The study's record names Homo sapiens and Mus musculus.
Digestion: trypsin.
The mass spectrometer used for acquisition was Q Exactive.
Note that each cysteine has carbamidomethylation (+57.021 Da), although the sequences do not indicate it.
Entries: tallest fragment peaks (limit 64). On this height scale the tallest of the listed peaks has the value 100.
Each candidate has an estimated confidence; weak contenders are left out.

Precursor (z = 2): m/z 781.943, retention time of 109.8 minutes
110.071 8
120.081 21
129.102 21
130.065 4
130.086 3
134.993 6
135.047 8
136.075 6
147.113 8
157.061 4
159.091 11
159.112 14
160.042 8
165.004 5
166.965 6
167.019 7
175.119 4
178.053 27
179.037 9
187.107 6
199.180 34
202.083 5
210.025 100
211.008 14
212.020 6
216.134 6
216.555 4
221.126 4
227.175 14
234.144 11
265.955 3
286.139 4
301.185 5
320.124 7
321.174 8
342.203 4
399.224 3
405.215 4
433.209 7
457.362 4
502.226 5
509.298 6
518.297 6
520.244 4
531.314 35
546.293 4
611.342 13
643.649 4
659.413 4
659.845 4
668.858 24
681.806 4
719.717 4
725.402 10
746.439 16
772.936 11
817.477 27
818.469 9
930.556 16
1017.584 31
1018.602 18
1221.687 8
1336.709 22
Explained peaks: 147.113 -> y1+ +K; 234.144 -> y2+ +S; 321.174 -> y3+ +S; 531.314 -> y5+ +PL; 659.413 -> y6+ +K; 746.439 -> y7+ +S; 817.477 -> y8+ +A; 930.556 -> y9+ +L; 1017.584 -> y10+ +S; 509.298 -> y10++; 1221.687 -> y12+ +GF; 611.342 -> y12++; 1336.709 -> y13+ +D; 668.858 -> y13++; 725.402 -> y14++ +L; 227.175 -> b2+ +IL; 342.203 -> b3+ +D; 399.224 -> b4+ +G; 546.293 -> b5+ +F; 129.102 -> y1-H2O+; 130.086 -> y1-NH3+; 216.134 -> y2-H2O+; 659.845 -> y13-H2O++; 199.180 -> a2+; 518.297 -> a5+; 772.936 -> p-H2O++; 286.139 -> int(LDG); 320.124 -> int(DGF); 405.215 -> int(GFSL); 433.209 -> int(LDGF); 120.081 -> imm. F
Best candidate: ILDGFSLASKPLSSK
Reliability: almost certain
Elemental formula: C71H119N17O22
Matched intensity: 55%
Cleavages seen: 13 of 14
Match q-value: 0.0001
Protein: G patch domain-containing protein 1 (GPATCH1, Q9BRR8)